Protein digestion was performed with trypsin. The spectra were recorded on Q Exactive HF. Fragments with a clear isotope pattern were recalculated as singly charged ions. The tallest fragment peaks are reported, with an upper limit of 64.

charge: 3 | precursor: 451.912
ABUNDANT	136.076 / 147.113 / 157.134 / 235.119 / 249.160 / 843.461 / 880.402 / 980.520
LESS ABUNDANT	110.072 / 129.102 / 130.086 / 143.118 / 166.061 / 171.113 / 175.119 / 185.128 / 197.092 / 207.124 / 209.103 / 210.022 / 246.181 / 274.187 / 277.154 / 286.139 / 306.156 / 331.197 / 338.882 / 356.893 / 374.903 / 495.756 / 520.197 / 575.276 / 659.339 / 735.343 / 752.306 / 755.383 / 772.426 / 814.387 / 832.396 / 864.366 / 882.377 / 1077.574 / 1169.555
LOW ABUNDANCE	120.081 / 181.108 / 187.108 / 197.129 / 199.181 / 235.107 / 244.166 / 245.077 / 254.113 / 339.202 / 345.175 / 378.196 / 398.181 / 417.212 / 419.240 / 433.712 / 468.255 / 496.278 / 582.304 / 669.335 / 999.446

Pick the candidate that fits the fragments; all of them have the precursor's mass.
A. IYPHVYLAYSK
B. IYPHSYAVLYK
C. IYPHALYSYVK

Option C: IYPHALYSYVK. Count of matched b and y ions: 5 for A, 6 for B and 10 for C.

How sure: confident, 99%
Peak annotations: immonium Y 136.076, y8 980.520, y7 843.461, int. PH 235.119, a2 249.160, int. AL-28 157.134, y1 147.113, y9 1077.574, immonium H 110.072, y1-18 129.102, y6 772.426, y1-17 130.086, y5 659.339, y2 246.181, int. HA 209.103, int. AL 185.128, b2 277.154, int. PH-28 207.124, int. PHA 306.156, int. PHAL 419.240, b5 582.304, y4 496.278, int. YPH 398.181, int. PHALYS 669.335, int. HA-28 181.108